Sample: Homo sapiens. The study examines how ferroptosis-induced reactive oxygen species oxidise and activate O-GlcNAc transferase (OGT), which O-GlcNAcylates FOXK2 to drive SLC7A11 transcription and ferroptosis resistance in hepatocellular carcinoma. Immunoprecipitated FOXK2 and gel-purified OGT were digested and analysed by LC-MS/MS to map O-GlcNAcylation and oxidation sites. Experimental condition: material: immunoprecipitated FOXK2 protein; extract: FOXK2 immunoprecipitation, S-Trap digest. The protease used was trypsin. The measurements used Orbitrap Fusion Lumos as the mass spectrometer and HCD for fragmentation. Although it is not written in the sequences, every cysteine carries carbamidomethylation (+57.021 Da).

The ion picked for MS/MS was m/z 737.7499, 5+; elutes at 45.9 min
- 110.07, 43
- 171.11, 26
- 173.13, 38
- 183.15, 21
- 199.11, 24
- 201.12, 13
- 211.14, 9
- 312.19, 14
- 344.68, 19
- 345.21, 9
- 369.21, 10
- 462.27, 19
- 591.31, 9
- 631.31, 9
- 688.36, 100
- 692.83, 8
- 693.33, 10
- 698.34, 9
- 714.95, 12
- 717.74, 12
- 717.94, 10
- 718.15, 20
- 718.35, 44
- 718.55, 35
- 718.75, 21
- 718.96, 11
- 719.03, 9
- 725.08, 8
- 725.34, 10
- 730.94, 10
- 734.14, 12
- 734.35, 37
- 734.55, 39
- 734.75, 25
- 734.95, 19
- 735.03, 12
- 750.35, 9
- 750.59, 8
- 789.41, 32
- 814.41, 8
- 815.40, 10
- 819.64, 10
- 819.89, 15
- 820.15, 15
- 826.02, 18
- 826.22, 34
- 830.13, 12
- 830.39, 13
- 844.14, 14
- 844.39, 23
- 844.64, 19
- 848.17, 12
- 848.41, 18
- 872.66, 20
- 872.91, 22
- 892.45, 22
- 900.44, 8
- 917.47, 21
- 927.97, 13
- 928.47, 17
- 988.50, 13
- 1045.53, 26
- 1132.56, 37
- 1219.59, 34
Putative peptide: TPLGPLSSRS[+79.9663]APAS[+79.9663]PNHAGVLSAHSSGAQTPESLSR
Confidence: 0.25
Other contenders: TPLGPLS[+79.9663]SRSAPAS[+79.9663]PNHAGVLSAHSSGAQTPESLSR 0.20; TPLGPLSS[+79.9663]RSAPAS[+79.9663]PNHAGVLSAHSSGAQTPESLSR 0.15; TPLGPLS[+79.9663]SRS[+79.9663]APASPNHAGVLSAHSSGAQTPESLSR 0.10
Ions assigned, taking the likeliest candidate:
ion	m/z
y6	688.36
precursor-H3PO4 5+ isotope	718.35
immonium H	110.07
precursor-NH3 5+ isotope	734.55
internal LS-CO	173.13
y11	1132.56
precursor-NH3 5+	734.35
precursor-H3PO4 5+ 2nd isotope	718.55
y12	1219.59
y7	789.41
y10	1045.53
a2	171.11
precursor-NH3 5+ 2nd isotope	734.75
b2	199.11
y18 2+	892.45
y8	917.47
internal PL-CO	183.15
precursor-H3PO4 5+ 3rd isotope	718.75
precursor-H3PO4 5+	718.15
y6 2+	344.68
y4	462.27
precursor-NH3 5+ 3rd isotope	734.95
y19 2+ isotope	928.47
b3	312.19
y19 2+	927.97
internal LS	201.12
y9	988.50
precursor-H2O 5+	734.14
y22 3+	735.03
b14-H3PO4 2+ isotope	693.33
b4	369.21
y5	591.31
internal PL	211.14
b14-H3PO4 2+	692.83
y16 2+	814.41
y8-NH3	900.44